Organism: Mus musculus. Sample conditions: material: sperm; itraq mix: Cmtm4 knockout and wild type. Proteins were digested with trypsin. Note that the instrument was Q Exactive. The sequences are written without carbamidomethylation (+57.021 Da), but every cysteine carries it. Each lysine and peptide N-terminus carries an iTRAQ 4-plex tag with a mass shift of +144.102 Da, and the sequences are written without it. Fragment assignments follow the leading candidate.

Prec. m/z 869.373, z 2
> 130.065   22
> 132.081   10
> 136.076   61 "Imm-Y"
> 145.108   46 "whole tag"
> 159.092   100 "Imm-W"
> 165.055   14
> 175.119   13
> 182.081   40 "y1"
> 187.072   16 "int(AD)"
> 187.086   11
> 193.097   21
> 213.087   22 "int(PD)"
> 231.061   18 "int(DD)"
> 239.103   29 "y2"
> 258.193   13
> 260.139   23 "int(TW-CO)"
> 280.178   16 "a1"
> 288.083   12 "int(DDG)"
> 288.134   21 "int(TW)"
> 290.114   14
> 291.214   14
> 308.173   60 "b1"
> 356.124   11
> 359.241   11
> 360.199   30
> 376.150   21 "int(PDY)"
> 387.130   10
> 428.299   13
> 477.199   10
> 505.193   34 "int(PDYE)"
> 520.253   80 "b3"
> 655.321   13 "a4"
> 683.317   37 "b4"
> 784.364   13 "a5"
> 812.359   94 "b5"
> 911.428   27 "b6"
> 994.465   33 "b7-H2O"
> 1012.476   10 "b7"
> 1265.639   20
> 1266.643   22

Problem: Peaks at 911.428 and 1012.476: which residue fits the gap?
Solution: The interval measures 101.048 and matches threonine (T), residue mass 101.048.

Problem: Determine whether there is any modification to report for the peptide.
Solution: None.

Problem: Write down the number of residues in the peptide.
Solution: Peptide length = 13 residues.

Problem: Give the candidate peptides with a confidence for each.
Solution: YPDYEVTWADDGY
Confidence: near certain, 99%
Other contenders: none in contention